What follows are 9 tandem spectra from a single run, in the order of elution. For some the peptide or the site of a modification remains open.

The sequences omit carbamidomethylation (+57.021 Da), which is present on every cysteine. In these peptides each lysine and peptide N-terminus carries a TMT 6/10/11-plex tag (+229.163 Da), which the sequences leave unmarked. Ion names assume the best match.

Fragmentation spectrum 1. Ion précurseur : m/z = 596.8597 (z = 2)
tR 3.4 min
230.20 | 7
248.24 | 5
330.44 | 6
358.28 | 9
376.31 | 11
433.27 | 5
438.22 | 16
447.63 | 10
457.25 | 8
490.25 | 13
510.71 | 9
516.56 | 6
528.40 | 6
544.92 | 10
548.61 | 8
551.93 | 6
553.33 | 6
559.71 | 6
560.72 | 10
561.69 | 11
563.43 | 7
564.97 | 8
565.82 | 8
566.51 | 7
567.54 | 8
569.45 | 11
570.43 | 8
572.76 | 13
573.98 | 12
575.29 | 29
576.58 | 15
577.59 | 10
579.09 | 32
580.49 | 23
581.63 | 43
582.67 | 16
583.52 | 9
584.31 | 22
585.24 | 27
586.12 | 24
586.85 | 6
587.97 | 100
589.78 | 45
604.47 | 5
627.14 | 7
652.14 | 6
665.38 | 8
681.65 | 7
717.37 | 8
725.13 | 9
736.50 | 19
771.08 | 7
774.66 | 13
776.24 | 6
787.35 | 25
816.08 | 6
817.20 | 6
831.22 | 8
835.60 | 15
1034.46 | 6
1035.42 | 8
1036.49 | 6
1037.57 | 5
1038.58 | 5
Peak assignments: a1 (330.44), b1 (358.28), y1 (376.31), b2 (457.25), y2-NH3 (490.25), b3 (528.40), b4-H2O (567.54), b4 (585.24), precursor-H2O++ (587.97), y4 (665.38), y5 (736.50), y6 (835.60)
Suggested sequence: QVAGTMK
P(correct): 0.55
Lower-ranked matches: none
Observed mass: 1191.705 Da

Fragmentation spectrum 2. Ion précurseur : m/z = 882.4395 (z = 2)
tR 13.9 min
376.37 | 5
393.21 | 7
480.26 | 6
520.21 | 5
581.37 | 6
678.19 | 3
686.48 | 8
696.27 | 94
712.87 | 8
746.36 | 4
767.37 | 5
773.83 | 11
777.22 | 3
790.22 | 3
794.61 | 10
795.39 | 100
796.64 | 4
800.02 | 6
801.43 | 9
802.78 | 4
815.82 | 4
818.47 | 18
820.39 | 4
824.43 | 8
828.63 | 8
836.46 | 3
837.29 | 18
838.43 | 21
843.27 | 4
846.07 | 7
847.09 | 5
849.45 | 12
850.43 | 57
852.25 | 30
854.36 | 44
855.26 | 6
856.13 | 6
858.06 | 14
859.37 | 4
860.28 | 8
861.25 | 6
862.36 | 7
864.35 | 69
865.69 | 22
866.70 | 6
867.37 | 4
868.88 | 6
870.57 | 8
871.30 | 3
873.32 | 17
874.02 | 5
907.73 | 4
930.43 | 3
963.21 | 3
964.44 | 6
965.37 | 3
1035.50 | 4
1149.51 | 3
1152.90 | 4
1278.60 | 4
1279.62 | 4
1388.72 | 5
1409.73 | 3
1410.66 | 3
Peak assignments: no ion series assigned
Suggested sequence: no confident match
Observed mass: 1762.864 Da

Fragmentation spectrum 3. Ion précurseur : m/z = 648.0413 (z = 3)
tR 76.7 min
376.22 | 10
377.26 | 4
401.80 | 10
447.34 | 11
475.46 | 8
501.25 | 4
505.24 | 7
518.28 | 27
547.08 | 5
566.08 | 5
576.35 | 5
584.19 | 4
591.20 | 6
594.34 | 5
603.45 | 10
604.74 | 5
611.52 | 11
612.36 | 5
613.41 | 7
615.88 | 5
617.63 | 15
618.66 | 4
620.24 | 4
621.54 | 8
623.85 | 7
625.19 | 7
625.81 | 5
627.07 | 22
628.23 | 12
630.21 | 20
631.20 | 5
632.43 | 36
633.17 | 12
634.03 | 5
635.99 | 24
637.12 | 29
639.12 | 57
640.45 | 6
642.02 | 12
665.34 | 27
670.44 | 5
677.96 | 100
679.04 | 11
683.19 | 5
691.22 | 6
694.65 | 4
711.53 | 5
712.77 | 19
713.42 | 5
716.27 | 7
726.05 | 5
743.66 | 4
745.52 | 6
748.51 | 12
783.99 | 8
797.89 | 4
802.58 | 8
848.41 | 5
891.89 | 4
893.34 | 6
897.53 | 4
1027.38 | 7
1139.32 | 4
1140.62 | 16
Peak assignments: y1 (376.22), y5++ (401.80), y2 (447.34), y3 (518.28), b3 (603.45), b9++ (639.12), precursor-H2O+++ (642.02), y4 (665.34), y10++ (670.44), b10++ (712.77), b4 (716.27), b11++ (748.51), b12++ (783.99), y5 (802.58), b8 (1140.62)
Suggested sequence: DEELPTLLHFAAK
P(correct): 0.90
Lower-ranked matches: none
Observed mass: 1941.102 Da

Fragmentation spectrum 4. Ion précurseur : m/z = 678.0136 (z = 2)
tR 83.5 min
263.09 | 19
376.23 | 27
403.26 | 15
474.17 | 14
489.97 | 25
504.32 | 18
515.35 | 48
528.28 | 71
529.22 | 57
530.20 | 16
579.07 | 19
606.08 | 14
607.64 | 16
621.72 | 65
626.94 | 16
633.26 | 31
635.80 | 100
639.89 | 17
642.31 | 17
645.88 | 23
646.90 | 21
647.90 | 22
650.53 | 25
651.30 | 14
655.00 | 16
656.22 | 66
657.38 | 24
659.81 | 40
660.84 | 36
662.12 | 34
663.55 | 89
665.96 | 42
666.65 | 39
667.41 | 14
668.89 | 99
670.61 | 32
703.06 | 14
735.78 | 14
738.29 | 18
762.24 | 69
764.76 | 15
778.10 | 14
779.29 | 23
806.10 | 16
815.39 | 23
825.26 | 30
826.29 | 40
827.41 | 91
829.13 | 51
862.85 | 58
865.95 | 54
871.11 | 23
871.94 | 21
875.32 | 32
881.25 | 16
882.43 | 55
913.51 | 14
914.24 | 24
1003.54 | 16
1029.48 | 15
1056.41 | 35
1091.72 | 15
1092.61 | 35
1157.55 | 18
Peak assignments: no ion series assigned
Suggested sequence: none found
Observed mass: 1354.013 Da

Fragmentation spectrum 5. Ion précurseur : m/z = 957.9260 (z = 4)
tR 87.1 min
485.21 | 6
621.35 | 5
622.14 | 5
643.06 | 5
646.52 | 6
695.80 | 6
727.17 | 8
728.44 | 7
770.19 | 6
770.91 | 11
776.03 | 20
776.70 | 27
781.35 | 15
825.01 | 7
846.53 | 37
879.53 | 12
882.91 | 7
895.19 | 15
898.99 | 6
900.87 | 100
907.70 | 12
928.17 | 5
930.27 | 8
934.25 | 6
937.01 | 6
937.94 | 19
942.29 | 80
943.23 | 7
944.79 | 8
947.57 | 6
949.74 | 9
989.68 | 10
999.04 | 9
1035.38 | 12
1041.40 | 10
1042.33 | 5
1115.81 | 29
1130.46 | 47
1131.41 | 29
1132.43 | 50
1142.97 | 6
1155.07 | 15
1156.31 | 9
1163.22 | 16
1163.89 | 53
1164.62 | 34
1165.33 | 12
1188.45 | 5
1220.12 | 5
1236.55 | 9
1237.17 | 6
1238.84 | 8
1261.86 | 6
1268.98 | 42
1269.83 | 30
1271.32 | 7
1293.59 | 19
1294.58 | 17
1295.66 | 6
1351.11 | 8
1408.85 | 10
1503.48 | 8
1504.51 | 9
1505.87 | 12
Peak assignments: y3 (485.21), b3 (621.35), b4 (781.35), y20+++ (846.53), y21+++ (900.87), y14++ (907.70), y8 (1041.40), y8 isotope (1042.33), b7 (1130.46), b7 isotope (1131.41), y18++ (1163.89), y19++ (1220.12), b18++ or y20++ (1268.98), b8 (1293.59), b8 isotope (1294.58), b10 (1503.48), b10 isotope (1504.51)
Suggested sequence: EMMCFSDYPIPDHYPNYM[+15.9949]HNSQVLEYFR
P(correct): 0.90
Lower-ranked matches: none
Observed mass: 3827.675 Da

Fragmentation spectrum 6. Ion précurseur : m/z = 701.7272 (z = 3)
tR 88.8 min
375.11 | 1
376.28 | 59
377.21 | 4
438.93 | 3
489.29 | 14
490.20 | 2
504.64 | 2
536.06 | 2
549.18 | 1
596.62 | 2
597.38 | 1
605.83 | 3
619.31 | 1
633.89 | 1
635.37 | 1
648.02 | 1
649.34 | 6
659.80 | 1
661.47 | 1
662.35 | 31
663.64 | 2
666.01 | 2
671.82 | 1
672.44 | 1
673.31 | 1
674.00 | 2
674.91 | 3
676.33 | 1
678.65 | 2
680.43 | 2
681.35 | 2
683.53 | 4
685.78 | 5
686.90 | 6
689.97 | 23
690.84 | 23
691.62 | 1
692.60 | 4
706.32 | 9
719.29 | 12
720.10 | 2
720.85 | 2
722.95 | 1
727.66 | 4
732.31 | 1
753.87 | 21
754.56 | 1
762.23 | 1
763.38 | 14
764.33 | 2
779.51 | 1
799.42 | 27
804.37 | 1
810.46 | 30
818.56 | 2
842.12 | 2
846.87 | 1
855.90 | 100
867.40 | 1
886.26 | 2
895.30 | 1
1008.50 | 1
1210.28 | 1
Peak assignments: no ion series assigned
Suggested sequence: unassigned
Observed mass: 2102.160 Da

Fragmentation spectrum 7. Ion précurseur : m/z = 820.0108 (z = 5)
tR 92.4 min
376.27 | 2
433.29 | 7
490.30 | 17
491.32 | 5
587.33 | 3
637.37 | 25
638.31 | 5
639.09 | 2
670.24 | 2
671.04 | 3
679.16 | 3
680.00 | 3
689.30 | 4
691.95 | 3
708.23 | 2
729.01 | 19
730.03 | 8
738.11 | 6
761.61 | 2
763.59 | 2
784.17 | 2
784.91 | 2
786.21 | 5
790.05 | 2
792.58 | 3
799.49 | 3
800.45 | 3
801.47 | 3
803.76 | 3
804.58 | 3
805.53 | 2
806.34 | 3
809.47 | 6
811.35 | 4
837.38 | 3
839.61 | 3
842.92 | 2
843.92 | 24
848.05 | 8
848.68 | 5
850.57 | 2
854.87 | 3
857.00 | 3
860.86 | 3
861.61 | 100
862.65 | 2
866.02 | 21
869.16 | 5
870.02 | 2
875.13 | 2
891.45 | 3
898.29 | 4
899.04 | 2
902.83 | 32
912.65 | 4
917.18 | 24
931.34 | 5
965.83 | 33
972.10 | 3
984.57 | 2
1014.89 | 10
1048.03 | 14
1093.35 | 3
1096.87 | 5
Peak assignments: y1 (376.27), y2 (433.29), y3 or b2 (490.30), b8++ (587.33), y4 (637.37), y4 isotope (638.31), b11-H2O++ (729.01), y6 (809.47), b24+++ (1014.89)
Suggested sequence: M[+15.9949]LHFQEAATTVPPMCLLPNSHYEQVM[+15.9949]TAFGGK
P(correct): 0.40
Lower-ranked matches: M[+15.9949]LHFQEAATTVPPM[+15.9949]CLLPNSHYEQVMTAFGGK - 0.30; MLHFQEAATTVPPM[+15.9949]CLLPNSHYEQVM[+15.9949]TAFGGK - 0.15
Same sequence; the site is what is uncertain.
Observed mass: 4095.018 Da

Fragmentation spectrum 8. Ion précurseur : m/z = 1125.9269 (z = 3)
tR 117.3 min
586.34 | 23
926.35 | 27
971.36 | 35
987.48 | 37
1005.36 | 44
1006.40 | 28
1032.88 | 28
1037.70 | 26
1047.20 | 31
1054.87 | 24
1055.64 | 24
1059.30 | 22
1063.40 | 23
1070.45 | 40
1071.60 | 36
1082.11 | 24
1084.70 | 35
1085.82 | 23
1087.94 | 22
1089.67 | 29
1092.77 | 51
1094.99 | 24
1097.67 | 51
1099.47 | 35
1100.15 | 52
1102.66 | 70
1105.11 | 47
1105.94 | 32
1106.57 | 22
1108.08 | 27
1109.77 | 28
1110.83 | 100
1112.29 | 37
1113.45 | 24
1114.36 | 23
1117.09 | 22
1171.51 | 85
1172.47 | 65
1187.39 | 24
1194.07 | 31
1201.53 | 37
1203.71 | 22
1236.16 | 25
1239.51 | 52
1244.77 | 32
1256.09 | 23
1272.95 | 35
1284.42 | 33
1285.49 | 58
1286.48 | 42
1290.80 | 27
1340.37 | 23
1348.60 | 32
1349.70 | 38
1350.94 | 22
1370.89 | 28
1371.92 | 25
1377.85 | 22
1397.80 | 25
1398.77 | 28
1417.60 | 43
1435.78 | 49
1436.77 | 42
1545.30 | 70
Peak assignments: y11++ (586.34), y8 (926.35), y18++ (971.36), b17-H2O++ (1037.70), y10 (1070.45), y11 (1171.51), y11 isotope (1172.47), y12 (1284.42), b10 (1348.60), y13 (1397.80), b11 (1435.78), b11 isotope (1436.77)
Suggested sequence: VYAELTVSQQSPGEFLLITGSGSELHDLR
P(correct): 0.90
Lower-ranked matches: none
Observed mass: 3374.759 Da

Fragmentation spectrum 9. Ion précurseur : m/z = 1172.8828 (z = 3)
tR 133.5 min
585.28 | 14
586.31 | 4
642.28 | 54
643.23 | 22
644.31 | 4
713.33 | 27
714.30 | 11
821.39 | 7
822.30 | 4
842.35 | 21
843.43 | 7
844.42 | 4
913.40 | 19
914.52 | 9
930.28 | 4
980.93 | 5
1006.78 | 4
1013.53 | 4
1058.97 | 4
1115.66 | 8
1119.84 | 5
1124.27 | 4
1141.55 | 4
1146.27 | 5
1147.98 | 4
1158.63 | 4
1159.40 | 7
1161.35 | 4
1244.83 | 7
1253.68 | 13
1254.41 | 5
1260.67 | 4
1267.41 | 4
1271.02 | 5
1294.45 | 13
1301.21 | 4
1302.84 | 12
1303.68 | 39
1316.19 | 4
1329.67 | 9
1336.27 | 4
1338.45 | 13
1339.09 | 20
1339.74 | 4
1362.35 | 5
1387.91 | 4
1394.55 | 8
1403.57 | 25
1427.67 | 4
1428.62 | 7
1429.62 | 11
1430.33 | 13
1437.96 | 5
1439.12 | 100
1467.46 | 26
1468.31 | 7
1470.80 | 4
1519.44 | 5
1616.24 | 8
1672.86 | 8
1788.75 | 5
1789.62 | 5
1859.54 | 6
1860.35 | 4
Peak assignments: y5 (585.28), y5 isotope (586.31), y6 (642.28), y6 isotope (643.23), y7 (713.33), y7 isotope (714.30), y8 (842.35), y8 isotope (843.43), y9 (913.40), y9 isotope (914.52), y11 (1141.55), y22-H2O++ (1158.63), y24-H2O++ (1260.67), b22++ (1302.84), b23++ (1338.45), b11 (1427.67), b25-H2O++ or b25-NH3++ (1429.62), y14 (1470.80)
Suggested sequence: ACQTMGTGM[+15.9949]MLSSWATSSIEEVAEAGPEALR
P(correct): 0.45
Lower-ranked matches: ACQTMGTGMM[+15.9949]LSSWATSSIEEVAEAGPEALR - 0.35; ACQTM[+15.9949]GTGMMLSSWATSSIEEVAEAGPEALR - 0.10
Same sequence; the site is what is uncertain.
Observed mass: 3515.627 Da

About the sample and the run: The material is from Mus musculus. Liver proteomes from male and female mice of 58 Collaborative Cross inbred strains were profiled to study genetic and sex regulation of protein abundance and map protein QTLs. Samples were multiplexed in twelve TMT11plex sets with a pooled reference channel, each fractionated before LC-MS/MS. Sample conditions: material: liver; strain: Collaborative Cross inbred strains (mixed); mixed: 10 Collaborative Cross mice of both sexes plus pooled reference channel. The peptides come from proteins digested with trypsin. The instrument in this experiment was Orbitrap Fusion Lumos; ions were fragmented by CID. MS2 resolution: low (0.5 m/z tolerance).